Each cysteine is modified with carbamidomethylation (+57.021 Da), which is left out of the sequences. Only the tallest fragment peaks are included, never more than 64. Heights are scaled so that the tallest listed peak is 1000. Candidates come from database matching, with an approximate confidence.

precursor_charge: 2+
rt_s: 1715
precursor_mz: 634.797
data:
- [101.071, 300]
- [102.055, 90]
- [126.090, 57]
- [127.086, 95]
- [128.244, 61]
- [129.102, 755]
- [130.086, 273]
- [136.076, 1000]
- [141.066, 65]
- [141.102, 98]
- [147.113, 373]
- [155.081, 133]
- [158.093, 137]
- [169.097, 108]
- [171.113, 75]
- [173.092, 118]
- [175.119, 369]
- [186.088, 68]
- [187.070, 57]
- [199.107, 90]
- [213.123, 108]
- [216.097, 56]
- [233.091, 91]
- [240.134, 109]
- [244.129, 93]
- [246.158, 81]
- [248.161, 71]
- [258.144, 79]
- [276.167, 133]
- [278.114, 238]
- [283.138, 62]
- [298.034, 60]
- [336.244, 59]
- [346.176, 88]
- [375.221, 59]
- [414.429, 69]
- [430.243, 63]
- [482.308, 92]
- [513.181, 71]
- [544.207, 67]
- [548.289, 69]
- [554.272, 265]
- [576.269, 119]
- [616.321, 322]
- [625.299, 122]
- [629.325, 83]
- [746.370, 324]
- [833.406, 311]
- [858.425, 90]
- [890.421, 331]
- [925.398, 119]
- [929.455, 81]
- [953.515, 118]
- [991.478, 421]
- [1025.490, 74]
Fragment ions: y1 +R at 175.119, y2 +T at 276.167, y6 at 576.269, y8 +LG at 746.370, y9 +S at 833.406, y10 +G at 890.421, y11 +T at 991.478, b2 +YN at 278.114, y1-NH3 at 158.093, GSL-H2O internal at 240.134, GSL internal at 258.144, Imm-E at 102.055, Imm-Y at 136.076
Peptide call: YNTGSLGGGGETR (prob. 99%)
Modifications: none
Molecular formula: C51H81N17O21
Intensity explained: 41%
From protein: Uncharacterized protein (D9Q98_006435, A0A9D4TKD1)
Location: 188-200
Species: Chlorella vulgaris
Neutral mass: 1267.579 Da
Cleavage: one end was not made by the enzyme

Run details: Taxon: Chlorella vulgaris. Experimental condition: material: whole cells; treatment: spark discharge; extract: pellet; time: directly processed. Enzyme: trypsin. Which instrument and fragmentation? Q Exactive and HCD.